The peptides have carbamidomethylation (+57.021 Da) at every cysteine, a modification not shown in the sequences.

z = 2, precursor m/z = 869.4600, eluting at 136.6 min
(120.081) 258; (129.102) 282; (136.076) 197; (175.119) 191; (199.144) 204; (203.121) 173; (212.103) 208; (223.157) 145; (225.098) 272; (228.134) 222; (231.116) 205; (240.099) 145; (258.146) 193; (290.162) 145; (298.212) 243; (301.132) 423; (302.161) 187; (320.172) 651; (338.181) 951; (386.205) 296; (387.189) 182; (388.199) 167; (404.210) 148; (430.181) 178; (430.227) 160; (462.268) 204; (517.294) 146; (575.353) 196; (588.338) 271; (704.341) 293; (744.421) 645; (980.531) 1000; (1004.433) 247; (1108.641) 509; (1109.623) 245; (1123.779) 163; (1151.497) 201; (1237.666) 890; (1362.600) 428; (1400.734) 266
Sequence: ISHYEKEYILSSLR (0.99)
Molecular formula: C79H124N20O24; Error: -2.5 ppm; Explained intensity: 50%; Cleavages seen: 7 of 13; From protein: Sialin (SLC17A5, Q9NRA2); Neutral mass: 1736.905 Da
Interpreted peaks: y1 at 175.12; y4 at 462.27; y5 at 575.35; y8 at 980.53; y9 at 1108.64; y10 at 1237.67; y11 at 1400.73; b3 at 338.18; b3-18 at 320.17; internal-SH at 225.10; internal-EK at 258.15; internal-HY at 301.13; internal-EKE at 387.19; immonium Y at 136.08

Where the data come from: Sample source (organism): Homo sapiens. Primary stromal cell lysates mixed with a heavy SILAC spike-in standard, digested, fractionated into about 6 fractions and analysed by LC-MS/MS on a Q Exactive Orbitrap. Peptides were generated by digestion with trypsin. MS/MS fragmentation: HCD.